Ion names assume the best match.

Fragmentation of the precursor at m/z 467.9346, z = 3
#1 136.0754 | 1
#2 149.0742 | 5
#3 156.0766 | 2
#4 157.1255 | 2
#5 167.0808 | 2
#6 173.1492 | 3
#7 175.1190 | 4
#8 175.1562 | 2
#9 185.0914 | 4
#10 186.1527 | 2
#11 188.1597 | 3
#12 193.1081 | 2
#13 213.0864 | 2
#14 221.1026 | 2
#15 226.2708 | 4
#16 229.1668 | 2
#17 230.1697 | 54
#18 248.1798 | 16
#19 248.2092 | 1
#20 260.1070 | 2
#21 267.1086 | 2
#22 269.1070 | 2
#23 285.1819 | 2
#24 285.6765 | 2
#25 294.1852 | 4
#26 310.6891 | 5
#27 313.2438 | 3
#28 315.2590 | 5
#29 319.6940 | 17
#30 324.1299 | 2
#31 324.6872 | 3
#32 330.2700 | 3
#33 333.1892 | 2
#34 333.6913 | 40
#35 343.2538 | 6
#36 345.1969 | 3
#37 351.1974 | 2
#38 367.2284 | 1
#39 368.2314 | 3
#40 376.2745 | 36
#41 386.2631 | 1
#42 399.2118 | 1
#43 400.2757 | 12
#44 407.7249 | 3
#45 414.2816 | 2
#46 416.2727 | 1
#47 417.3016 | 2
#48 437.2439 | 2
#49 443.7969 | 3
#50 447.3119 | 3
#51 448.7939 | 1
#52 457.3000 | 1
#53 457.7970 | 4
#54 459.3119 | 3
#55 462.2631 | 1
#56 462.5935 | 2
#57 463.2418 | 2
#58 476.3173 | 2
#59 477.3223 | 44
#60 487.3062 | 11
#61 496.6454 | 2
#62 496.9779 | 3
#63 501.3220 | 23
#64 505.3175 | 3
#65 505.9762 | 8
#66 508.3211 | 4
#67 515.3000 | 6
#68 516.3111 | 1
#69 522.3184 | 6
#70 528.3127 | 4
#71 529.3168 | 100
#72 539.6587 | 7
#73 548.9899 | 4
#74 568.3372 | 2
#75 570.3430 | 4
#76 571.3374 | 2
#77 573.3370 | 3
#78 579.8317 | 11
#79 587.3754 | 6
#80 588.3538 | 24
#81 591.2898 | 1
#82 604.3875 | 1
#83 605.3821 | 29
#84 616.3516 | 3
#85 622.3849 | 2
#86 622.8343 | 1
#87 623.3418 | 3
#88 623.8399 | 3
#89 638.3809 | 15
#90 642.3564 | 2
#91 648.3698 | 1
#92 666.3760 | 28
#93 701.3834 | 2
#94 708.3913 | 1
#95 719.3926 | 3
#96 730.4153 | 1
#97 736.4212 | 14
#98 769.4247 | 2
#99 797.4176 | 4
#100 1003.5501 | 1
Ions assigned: y1 +K[TMT6plex] (376.2745), y2 +T (477.3223), y3 +Q (605.3821), y4 +M (736.4212), y5 2+ +H (437.2439), b1 +[TMT6plex]-I (343.2538), b2 +G (400.2757), b3 +E (529.3168), b4 +H (666.3760), b4 2+ (333.6913), b5 +M (797.4176), b5 2+ (399.2118), b6 2+ +Q (463.2418), y2-H2O (459.3119), y3-H2O (587.3754), y3-NH3 (588.3538), y3-H2O 2+ (294.1852), y4-NH3 (719.3926), b4-H2O (648.3698), b4-H2O 2+ (324.6872), a1 (315.2590), a3 (501.3220), a4 (638.3809), a5 (769.4247), precursor-NH3 3+ (462.2631), int MQ (260.1070), int EH (267.1086), int HM (269.1070), int GEH (324.1299), tag ion (230.1697), precursor-NH3 3+ isotope (462.5935)
Putative peptide: [TMT6plex]-IGEHMQTK[TMT6plex]
How sure: 0.99
Monoisotopic mass: 1400.7852 Da
Precursor error: -2.3 ppm
Bond coverage: 7 of 7
Stretches of unproven order: none

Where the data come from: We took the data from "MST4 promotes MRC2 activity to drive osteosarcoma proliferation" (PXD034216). Sample source (organism): Homo sapiens. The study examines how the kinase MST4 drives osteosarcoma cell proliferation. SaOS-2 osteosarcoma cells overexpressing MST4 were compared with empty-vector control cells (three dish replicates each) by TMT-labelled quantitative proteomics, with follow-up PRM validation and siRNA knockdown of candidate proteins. Proteins were proteolysed with trypsin. Instrument: Orbitrap Fusion (fragmentation by HCD).